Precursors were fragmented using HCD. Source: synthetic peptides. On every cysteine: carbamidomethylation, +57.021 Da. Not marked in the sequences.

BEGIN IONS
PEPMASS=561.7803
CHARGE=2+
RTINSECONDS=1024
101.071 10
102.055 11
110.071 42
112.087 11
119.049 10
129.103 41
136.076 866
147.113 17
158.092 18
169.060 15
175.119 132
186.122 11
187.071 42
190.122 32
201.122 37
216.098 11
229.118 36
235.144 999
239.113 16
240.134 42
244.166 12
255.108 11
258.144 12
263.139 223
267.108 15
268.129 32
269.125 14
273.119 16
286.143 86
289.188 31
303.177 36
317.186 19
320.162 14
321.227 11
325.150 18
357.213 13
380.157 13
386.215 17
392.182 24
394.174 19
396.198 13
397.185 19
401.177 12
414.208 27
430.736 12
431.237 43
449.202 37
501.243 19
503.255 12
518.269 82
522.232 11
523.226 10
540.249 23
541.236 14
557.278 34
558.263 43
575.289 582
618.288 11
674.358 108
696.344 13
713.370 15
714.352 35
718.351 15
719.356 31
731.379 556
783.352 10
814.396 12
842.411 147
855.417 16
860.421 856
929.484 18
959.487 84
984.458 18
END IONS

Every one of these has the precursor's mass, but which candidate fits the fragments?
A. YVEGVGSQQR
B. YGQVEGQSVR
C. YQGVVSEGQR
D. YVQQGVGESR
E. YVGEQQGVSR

Final answer: A, YVEGVGSQQR.

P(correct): 99%
Identified fragments:
| m/z | ion |
|---|---|
| 235.144 | a2 |
| 136.076 | imm. Y |
| 860.421 | y8 |
| 575.289 | y5 |
| 731.379 | y7 |
| 263.139 | b2 |
| 842.411 | y8-H2O |
| 175.119 | y1 |
| 674.358 | y6 |
| 959.487 | y9 |
| 518.269 | y4 |
| 558.263 | y5-NH3 |
| 431.237 | y3 |
| 187.071 | internal EG |
| 201.122 | internal VE-CO |
| 449.202 | b4 |
| 303.177 | y2 |
| 229.118 | internal VE |
| 714.352 | y7-NH3 |
| 557.278 | y5-H2O |
| 414.208 | y3-NH3 |
| 392.182 | b3 |
| 501.243 | y4-NH3 |
| 158.092 | y1-NH3 |
| 273.119 | internal GSQ |
| 169.060 | internal EG-H2O |
| 713.370 | y7-H2O |
| 401.177 | internal GSQQ |
| 112.087 | imm. R-NH3 |
| 102.055 | imm. E |
| 216.098 | internal SQ |
| 255.108 | internal GSQ-H2O |
| 101.071 | imm. Q |